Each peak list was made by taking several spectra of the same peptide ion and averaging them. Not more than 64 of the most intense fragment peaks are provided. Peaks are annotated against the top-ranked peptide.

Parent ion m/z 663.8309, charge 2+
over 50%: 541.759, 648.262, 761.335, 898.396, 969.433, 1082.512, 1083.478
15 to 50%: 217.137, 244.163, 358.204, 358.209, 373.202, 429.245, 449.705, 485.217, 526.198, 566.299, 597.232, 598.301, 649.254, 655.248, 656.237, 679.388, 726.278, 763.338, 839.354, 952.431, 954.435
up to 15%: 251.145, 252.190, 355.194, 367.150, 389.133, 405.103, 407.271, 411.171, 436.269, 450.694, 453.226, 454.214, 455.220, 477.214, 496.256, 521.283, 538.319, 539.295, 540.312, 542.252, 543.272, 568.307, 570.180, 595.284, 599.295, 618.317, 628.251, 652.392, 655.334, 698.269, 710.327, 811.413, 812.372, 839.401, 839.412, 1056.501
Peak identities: y7 = 898.396, y8 = 969.433, y9 = 1082.512, b9 = 1083.478, y5 = 648.262, y6 = 761.335, y9^2 = 541.759, b8 = 954.435, y2 = 244.163, y8^2 = 485.217, b6 = 679.388, y10^2 = 598.301, y7^2 = 449.705, b5 = 566.299, b3 = 358.209, b4 = 429.245, a2 = 217.137, y5 M+1 = 649.254, internal HLC[+57.0215]D = 526.198, y3 = 373.202, y3-H2O = 355.194, internal HL = 251.145, b9^2 = 542.252, b7 = 839.412, a7 = 811.413, internal C[+57.0215]DE = 405.103, internal HLC[+57.0215] = 411.171
Assignment: MILAHLC[+57.0215]DEPK 99%
Modifications: carbamidomethylation on C7 | Molecular formula: C57H95N15O17S2 | Monoisotopic mass: 1325.6472 Da | Intensity explained: 71% | Bonds covered: 9 of 10

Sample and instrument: Source species: Zea mays. Peptide fragmentation: CID.